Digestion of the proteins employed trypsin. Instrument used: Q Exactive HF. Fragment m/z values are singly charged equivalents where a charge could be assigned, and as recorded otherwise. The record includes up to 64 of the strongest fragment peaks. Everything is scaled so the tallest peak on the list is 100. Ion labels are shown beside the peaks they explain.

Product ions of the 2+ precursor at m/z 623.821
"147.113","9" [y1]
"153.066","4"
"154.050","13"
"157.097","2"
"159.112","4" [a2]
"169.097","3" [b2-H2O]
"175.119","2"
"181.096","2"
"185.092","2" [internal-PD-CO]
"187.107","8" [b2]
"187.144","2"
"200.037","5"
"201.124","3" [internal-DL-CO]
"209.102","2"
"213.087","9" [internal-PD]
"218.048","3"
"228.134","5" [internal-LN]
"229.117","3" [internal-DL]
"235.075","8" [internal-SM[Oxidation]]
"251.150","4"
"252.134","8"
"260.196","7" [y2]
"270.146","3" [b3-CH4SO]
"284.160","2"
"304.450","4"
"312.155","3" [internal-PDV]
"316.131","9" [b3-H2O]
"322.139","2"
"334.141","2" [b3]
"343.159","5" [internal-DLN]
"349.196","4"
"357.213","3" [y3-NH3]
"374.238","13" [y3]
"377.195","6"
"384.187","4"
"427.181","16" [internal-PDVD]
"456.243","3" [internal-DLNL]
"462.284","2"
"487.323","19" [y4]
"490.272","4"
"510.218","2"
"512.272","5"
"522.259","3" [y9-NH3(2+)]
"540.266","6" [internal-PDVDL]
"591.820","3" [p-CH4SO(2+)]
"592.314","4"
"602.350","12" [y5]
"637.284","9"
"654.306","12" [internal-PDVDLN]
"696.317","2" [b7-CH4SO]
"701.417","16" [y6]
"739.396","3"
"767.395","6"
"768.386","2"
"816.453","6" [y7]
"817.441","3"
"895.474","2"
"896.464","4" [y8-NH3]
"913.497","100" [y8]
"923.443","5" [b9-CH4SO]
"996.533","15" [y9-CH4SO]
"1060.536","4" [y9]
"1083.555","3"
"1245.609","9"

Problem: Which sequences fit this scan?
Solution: VSM[Oxidation]PDVDLNLK - 0.99

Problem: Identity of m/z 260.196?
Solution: The peak at m/z 260.196 is y2: the last 2 residues (LK), charge 1+.